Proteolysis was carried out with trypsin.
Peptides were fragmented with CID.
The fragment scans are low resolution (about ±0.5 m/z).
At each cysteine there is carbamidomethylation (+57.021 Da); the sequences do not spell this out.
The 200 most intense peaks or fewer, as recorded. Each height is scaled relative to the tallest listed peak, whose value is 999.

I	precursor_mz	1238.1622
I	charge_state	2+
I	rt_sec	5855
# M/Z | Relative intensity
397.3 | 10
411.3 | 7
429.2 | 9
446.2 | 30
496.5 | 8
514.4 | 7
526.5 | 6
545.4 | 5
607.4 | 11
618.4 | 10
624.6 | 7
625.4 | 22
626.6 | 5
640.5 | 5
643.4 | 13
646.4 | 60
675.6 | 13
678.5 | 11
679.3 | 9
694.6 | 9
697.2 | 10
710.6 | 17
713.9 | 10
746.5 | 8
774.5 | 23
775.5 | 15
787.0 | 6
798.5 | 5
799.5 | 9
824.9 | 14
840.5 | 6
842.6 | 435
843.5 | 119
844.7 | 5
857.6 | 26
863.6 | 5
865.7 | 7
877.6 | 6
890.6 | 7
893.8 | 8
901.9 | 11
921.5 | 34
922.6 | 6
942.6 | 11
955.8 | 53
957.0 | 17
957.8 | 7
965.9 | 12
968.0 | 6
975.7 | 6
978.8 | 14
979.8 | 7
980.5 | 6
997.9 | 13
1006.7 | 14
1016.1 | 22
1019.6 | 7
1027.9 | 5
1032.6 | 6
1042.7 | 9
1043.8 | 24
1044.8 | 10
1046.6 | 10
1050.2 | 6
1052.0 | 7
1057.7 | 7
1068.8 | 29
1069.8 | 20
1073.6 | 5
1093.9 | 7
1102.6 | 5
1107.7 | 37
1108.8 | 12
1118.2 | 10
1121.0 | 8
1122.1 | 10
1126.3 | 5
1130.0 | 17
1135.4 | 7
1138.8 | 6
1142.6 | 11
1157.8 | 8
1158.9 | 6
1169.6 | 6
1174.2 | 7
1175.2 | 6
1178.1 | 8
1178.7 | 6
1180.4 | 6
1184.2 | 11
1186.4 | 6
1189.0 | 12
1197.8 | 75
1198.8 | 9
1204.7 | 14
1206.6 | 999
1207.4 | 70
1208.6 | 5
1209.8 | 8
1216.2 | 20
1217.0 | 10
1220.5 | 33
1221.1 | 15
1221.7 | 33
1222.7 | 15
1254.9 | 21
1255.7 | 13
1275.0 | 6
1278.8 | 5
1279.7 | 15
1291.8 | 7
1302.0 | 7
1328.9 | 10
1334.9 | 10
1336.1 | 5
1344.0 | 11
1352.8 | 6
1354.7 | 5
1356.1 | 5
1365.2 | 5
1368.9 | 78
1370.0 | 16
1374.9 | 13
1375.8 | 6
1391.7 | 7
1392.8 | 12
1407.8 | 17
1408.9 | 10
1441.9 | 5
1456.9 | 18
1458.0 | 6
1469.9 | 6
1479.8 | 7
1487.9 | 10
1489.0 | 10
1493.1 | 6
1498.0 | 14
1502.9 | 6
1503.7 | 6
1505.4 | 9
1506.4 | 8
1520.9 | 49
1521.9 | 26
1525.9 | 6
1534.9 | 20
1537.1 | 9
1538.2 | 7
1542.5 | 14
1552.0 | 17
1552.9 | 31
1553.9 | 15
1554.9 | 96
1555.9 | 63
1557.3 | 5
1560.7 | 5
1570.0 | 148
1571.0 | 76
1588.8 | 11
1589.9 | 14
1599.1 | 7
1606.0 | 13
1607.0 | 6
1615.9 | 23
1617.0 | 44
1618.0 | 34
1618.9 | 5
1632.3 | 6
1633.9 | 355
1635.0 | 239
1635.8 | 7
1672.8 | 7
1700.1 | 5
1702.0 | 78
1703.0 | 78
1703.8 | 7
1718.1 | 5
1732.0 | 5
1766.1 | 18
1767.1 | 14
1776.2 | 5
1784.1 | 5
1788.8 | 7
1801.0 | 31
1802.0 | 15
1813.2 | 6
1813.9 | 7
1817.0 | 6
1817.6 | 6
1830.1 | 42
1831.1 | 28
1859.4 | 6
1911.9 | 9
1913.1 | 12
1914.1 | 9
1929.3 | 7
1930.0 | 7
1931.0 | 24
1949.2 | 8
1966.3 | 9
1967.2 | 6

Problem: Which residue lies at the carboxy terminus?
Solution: Residue: lysine (K).

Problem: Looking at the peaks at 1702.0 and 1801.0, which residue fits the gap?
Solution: They sit 99.0 apart, and that matches valine (V) (residue mass 99.1).

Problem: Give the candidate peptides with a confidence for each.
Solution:
* KIGM[Oxidation]TQVFGENGELIPVTVVEAK: 99%

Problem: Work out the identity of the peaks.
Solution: 646.4 (y6) | 842.6 (y8) | 955.8 (y9) | 1068.8 (y10) | 1197.8 (y11) | 1254.9 (y12) | 1368.9 (y13) | 1554.9 (y15) | 1702.0 (y16) | 1801.0 (y17) | 774.5 (b7) | 921.5 (b8) | 1107.7 (b10) | 1221.7 (b11) | 1520.9 (b14) | 1633.9 (b15) | 1830.1 (b17) | 1931.0 (b18) | 1615.9 (b15-H2O) | 775.5 (b7 iso1) | 843.5 (y8 iso1) | 922.6 (b8 iso1) | 1069.8 (y10 iso1) | 1108.8 (b10 iso1) | 1198.8 (y11 iso1) | 1222.7 (b11 iso1) | 1255.7 (y12 iso1) | 1370.0 (y13 iso1) | 1521.9 (b14 iso1) | 1555.9 (y15 iso1) | 1635.0 (b15 iso1) | 1802.0 (y17 iso1) | 1831.1 (b17 iso1)

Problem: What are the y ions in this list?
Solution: y6, y8, y9, y10, y11, y12, y13, y15, y16 and y17.